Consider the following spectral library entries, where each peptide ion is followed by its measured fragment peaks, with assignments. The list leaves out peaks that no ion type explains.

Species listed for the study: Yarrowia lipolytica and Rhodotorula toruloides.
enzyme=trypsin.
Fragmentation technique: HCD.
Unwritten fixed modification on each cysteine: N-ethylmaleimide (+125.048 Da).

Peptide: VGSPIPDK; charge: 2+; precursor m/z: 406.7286
129.1011  11 <a2>
130.0850  4 <y1-NH3>
139.0858  1 <b2-H2O>
145.0595  3 <int(GS)>
147.1115  10 <y1>
157.0960  28 <b2>
167.0803  3 <int(SP-H2O)>
183.1479  10 <int(PI-CO)>
185.0904  4 <int(SP)>
211.1427  5 <int(PI)>
213.0853  3 <int(PD)>
216.1329  2 <a3>
224.1015  4 <int(GSP-H2O)>
226.1168  2 <b3-H2O>
242.1126  2 <int(GSP)>
244.1279  10 <b3>
262.1385  7 <y2>
280.1645  5 <int(SPI-H2O)>
285.1671  19 <y5++>
298.1760  2 <int(SPI)>
319.6779  19 <y6-H2O++>
323.1703  1 <b4-H2O>
328.6830  8 <y6++>
341.1806  8 <b4>
348.1886  10 <y7-H2O++>
355.1967  3 <int(GSPI)>
359.1912  100 <y3>
397.7219  3 <parent-H2O++>
423.2224  2 <int(PIPD)>
436.2542  1 <b5-H2O>
472.2762  9 <y4>
569.3276  27 <y5>
638.3489  1 <y6-H2O>
656.3597  14 <y6>
695.3708  10 <y7-H2O>
713.3812  46 <y7>
Conf.: 0.99

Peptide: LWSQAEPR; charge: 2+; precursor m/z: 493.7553
159.0906  5 <imm. W>
175.1177  5 <y1>
216.0965  1 <int(SQ)>
255.1446  3 <y2-NH3>
272.1729  37 <y2>
287.1342  1 <int(SQA)>
291.6533  1 <y5-H2O++>
300.1693  20 <b2>
335.1686  3 <y6-H2O++>
387.2031  2 <b3>
401.2128  3 <y3>
428.2077  3 <y7-H2O++>
428.7022  3 <y7-NH3++>
437.2125  4 <y7++>
472.2504  11 <y4>
484.7461  6 <parent-H2O++>
600.3095  9 <y5>
669.3301  3 <y6-H2O>
670.3163  1 <y6-NH3>
687.3406  100 <y6>
697.3224  1 <b6-H2O>
873.4196  12 <y7>
Conf.: 0.99

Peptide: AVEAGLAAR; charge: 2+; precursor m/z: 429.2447
143.1167  33 <a2>
158.0923  7 <y1-NH3>
171.1114  57 <b2>
175.1176  44 <y1>
246.1546  37 <y2>
300.1572  17 <b3>
317.1904  100 <y3>
353.1795  10 <b4-H2O>
541.3055  24 <b6>
558.3344  90 <y6>
687.3781  79 <y7>
Conf.: 0.95

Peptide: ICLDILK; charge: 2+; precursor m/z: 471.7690
129.1017  3 <y1-H2O>
130.0858  3 <y1-NH3>
147.1123  7 <y1>
229.1179  2 <int(LD)>
242.1862  1 <y2-H2O>
260.1967  8 <y2>
314.1532  19 <a2>
342.1482  12 <b2>
342.2018  7 <int(LDI)>
373.2809  7 <y3>
415.2280  4 <y6++>
455.2869  2 <int(LDIL)>
457.1752  15 <int(CLD)>
488.3078  7 <y4>
542.2646  3 <a4>
570.2593  11 <b4>
601.3917  41 <y5>
655.3485  3 <a5>
683.3430  4 <b5>
829.4477  100 <y6>
Conf.: 0.99

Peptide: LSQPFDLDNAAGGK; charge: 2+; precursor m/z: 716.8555
120.0797  3 <imm. F>
129.1018  1 <y1-H2O>
147.1117  1 <y1>
173.1270  2 <a2>
183.1116  4 <b2-H2O>
201.1217  3 <b2>
204.1324  2 <y2>
216.0966  3 <int(SQ)>
217.1321  3 <int(PF-CO)>
245.1274  1 <int(PF)>
261.1549  5 <y3>
263.1009  1 <int(FD)>
311.1701  11 <b3-H2O>
329.1814  3 <b3>
332.1916  5 <y4>
360.1549  4 <int(PFD)>
403.2296  2 <y5>
473.2377  1 <int(PFDL)>
517.2717  6 <y6>
552.7684  28 <y11++>
588.2676  2 <int(PFDLD)>
607.7921  20 <y12-H2O++>
616.7973  3 <y12++>
632.2977  10 <y7>
651.7986  2 <y13-NH3++>
707.8522  2 <parent-H2O++>
708.3427  1 <parent-NH3++>
745.3785  9 <y8>
860.4097  12 <y9>
1007.4755  11 <y10>
1086.5239  2 <y11-H2O>
1087.5129  3 <y11-NH3>
1104.5280  100 <y11>
1215.5632  3 <y12-NH3>
1232.5808  1 <y12>
Conf.: 0.99